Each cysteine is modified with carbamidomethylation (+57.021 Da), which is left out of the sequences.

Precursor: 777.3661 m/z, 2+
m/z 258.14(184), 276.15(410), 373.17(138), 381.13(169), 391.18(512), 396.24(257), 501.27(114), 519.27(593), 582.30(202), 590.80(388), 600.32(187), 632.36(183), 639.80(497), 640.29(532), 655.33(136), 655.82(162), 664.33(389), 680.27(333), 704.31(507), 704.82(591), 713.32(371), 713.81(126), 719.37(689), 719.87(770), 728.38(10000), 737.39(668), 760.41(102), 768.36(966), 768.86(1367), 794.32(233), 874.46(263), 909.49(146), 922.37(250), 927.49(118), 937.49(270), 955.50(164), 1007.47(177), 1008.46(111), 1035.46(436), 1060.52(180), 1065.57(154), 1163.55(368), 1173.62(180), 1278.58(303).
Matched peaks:
ion	m/z
y2 +EK	276.15
y3 +D	391.18
y4 +K	519.27
y5 +I	632.36
y6 +Q	760.41
y7 +N	874.46
y9 +GE	1060.52
y10 +I	1173.62
b3 +RGS(ph)	381.13
b6 +IGE	680.27
b7 +N	794.32
b8 +Q	922.37
b9 +I	1035.46
b10 +K	1163.55
b11 +D	1278.58
b11(2+)	639.80
b12(2+) +E	704.31
y2-18	258.14
y3-18	373.17
y4-18	501.27
b4-98	396.24
b6-98	582.30
b9-98	937.49
b10-98	1065.57
b11-98(2+)	590.80
b12-98(2+)	655.33
a9	1007.47
precursor-98(2+)	728.38
precursor-18(2+)	768.36
precursor-17(2+)	768.86
b11(2+) M+1	640.29
b12-98(2+) M+1	655.82
b12(2+) M+1	704.82
Peptide call: RGS(ph)IGENQIKDEK
Estimated probability: 0.99
Modified residues: phosphorylation on S3 | Chemical formula: C60H105N20O26P | Species: Homo sapiens | Stretches of unproven order: R1-S3, G5-E6

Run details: Biological source: Homo sapiens. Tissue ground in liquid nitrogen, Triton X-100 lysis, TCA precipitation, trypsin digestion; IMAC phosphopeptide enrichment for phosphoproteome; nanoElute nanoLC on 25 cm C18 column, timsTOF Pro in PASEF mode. Digestion: trypsin.